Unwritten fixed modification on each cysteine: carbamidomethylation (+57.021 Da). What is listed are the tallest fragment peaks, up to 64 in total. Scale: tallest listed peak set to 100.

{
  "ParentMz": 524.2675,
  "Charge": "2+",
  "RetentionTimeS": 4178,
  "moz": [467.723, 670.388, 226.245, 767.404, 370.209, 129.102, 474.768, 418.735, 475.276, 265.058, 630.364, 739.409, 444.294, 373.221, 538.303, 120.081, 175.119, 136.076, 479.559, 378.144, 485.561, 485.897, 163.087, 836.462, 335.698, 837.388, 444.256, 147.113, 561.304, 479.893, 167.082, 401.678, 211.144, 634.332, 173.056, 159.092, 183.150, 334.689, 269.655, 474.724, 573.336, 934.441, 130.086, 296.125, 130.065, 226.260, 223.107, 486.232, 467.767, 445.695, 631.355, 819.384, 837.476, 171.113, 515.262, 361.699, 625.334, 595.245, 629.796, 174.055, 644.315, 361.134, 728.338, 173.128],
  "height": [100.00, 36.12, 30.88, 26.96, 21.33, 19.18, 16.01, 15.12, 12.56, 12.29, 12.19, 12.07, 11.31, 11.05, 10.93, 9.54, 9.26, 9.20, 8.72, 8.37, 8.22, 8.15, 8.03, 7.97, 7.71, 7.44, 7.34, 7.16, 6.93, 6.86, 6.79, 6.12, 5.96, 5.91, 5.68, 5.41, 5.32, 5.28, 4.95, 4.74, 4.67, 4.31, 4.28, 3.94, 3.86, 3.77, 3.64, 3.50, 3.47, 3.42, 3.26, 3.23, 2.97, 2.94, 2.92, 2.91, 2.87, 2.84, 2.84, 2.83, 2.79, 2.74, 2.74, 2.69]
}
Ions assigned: {"175.119": "y1 +R", "444.294": "y4 +GLV", "573.336": "y5 +E", "670.388": "y6 +P", "335.698": "y6^2", "837.388": "y7 +S(+79.97)", "934.441": "y8 +P", "467.723": "y8^2", "211.144": "b2 +IP", "378.144": "b3 +S(+79.97)", "739.409": "y7-H3PO4", "819.384": "y7-H2O", "370.209": "y7-H3PO4^2", "836.462": "y8-H3PO4", "418.735": "y8-H3PO4^2", "183.150": "a2", "475.276": "parent-H3PO4^2", "515.262": "parent-H2O^2", "171.113": "int(GL)", "265.058": "int(PS(+79.97))"}
Top candidate: IPS(+79.97)PEGLVR (99%)
Modifications: phosphorylation on S3
Formula: C43H75N12O16P
Bonds covered: 6 of 8
Neutral mass: 1046.520 Da

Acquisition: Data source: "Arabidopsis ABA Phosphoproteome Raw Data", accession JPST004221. The sample comes from Arabidopsis thaliana. The sample: strain: Col-0; genotype: wild type; material: shoot; treatment: abscisic acid (ABA); dose: 50 µM; time: 90 min; extract: phosphopeptide enrichment (HAMMOC). Digest: trypsin. Note that the data were acquired on Q Exactive with HCD fragmentation.